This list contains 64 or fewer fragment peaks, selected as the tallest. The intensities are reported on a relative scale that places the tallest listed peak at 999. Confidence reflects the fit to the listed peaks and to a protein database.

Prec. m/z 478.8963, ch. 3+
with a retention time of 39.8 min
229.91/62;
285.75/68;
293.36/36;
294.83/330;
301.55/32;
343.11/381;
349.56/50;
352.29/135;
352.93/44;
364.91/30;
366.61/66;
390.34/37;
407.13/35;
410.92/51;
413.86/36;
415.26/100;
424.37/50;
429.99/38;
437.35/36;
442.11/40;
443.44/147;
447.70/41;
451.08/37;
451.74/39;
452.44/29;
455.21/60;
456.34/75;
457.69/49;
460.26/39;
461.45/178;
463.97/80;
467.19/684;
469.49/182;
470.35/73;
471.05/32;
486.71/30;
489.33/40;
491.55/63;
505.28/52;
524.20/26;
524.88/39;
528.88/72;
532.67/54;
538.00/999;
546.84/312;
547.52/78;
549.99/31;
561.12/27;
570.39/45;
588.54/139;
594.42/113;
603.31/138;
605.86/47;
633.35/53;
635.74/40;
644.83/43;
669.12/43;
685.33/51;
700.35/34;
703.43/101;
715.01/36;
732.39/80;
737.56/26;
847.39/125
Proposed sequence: DNLPYEDPSGSIK
Probability correct: 98%
Modified residues: none | Chemical formula: C62H95N15O24 | Monoisotopic mass: 1433.6674 Da | Mass error: -0.3 ppm | Matched intensity: 47% | Bonds covered: 3 of 12 | Precursor neutral mass: 1433.667 Da | Order not shown by the fragments: D1-L3, P4-E6, P8-K13
Labelled peaks:
y6++	294.83
b3	343.11
y7++	352.29
b7-H2O++	415.26
y10-H2O++	538.00
y10++	546.84
b11++ or y6	588.54
y11-H2O++	594.42
b5 or y11++	603.31
y7	703.43
b6	732.39
b7	847.39

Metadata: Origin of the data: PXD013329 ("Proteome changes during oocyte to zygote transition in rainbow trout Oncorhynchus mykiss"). Sample: Oncorhynchus mykiss. Eggs bead-pulverized in 1% SDS; 100 µg protein run briefly into SDS-PAGE, lanes cut, reduced, alkylated, trypsin in-gel digested; nanoLC C18 60 min gradient, Orbitrap top-4 data-dependent acquisition. Conditions of this sample: material: egg; extract: 1% SDS lysate, in-gel trypsin digest. Proteins were subjected to digestion with trypsin. Acquired on LTQ Orbitrap Elite with CID. Fragment m/z values are accurate only to about 0.5.